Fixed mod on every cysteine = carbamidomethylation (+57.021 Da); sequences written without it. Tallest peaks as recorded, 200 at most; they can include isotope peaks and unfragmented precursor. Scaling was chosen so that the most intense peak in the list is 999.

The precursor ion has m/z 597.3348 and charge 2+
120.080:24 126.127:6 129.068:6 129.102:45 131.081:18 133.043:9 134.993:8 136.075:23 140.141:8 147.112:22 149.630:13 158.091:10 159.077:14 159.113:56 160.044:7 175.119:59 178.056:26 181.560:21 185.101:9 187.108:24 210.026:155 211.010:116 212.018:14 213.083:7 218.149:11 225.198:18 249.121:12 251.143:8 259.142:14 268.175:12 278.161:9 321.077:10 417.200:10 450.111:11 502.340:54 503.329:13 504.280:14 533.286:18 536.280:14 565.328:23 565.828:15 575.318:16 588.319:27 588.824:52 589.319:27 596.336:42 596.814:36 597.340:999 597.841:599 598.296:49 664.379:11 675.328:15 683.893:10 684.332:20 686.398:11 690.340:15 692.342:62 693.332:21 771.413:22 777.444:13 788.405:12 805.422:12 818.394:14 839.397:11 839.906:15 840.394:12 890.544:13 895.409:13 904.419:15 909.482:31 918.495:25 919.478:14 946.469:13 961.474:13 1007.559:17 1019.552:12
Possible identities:
#1 KRYEDLLTR [almost certain]
Modifications: none | Chemical formula: C52H88N16O16 | Calculated monoisotopic mass: 1192.6564 Da | Mass error: -1.1 ppm | Intensity explained: 62% | Backbone bonds with an ion: 6 of 8 | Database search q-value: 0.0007 | Taxon: Homo sapiens | Precursor neutral mass: 1192.655 Da
Fragment annotation:
175.12,y1
502.34,y4
909.48,y7
533.29,y8^2
692.34,b5
805.42,b6
918.50,b7
1019.55,b8
158.09,y1-NH3
259.14,y2-NH3
268.18,b2-NH3
788.41,b6-NH3
588.32,precursor-H2O^2
588.82,precursor-NH3^2
597.34,precursor^2
136.08,Y immonium
597.84,precursor^2+i

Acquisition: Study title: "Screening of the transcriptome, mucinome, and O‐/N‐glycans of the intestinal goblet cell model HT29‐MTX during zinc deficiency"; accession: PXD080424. The sample comes from Homo sapiens. Peptides were generated by digestion with trypsin. Instrument used: Orbitrap Eclipse. Fragmentation used: HCD.